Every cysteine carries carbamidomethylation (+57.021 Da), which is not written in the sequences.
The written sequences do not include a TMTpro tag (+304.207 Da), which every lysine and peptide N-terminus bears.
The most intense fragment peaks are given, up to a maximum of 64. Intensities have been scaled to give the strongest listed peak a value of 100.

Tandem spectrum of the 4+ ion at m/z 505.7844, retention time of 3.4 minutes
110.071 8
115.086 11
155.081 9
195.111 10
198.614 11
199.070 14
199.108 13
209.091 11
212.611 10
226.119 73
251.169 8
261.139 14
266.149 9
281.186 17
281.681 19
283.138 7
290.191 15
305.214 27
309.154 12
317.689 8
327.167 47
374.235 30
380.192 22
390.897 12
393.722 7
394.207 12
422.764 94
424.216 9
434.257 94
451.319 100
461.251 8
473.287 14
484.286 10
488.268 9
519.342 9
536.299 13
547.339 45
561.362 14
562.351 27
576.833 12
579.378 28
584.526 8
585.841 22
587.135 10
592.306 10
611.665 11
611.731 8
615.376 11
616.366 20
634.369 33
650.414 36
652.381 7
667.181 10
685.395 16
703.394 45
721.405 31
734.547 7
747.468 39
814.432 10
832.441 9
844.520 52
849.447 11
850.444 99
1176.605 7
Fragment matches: 451.32: y1 +K; 579.38: y2 +Q; 290.19: y2++; 650.41: y3 +A; 747.47: y4 +P; 374.24: y4++; 844.52: y5 +P; 422.76: y5++; 473.29: y6++ +T; 585.84: y8++ +PQ; 434.26: b1 +E; 547.34: b2 +L; 634.37: b3 +S; 721.41: b4 +S; 850.44: b5 +E; 1176.61: b8 +PQT; 562.35: y2-NH3; 281.68: y2-NH3++; 576.83: y8-H2O++; 616.37: b3-H2O; 703.39: b4-H2O; 832.44: b5-H2O; 519.34: a2; 195.11: PP internal; 199.11: TP internal; 226.12: PQ internal; 266.15: PPA internal; 309.15: PQT-H2O internal; 327.17: PQT internal; 394.21: PPAQ internal; 424.22: PQTP internal; 592.31: PQTPPA internal; 305.21: whole tag
Best candidate: ELSSEPQTPPAQK - 99%
Chemical formula: C76[13C]14H148N18[15N]4O29 | Precursor error: -2.4 ppm | Explained intensity: 77% | Bond coverage: 11 of 12 | Source protein: Microtubule-associated protein 1A (MAP1A, P78559) | Protein positions: 497-509 | Protein's organism: Homo sapiens | Neutral mass: 2019.108 Da | Residues the ladder does not order: P6-Q7

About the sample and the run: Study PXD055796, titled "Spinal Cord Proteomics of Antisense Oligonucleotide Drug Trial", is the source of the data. The material is from Homo sapiens. Sample conditions: run type: fraction series; material: spinal cord tissue; extract: high-pH reversed-phase peptide fraction; fraction: 62. Proteins were cut into peptides with trypsin. How were the spectra acquired? On Orbitrap Astral, using HCD.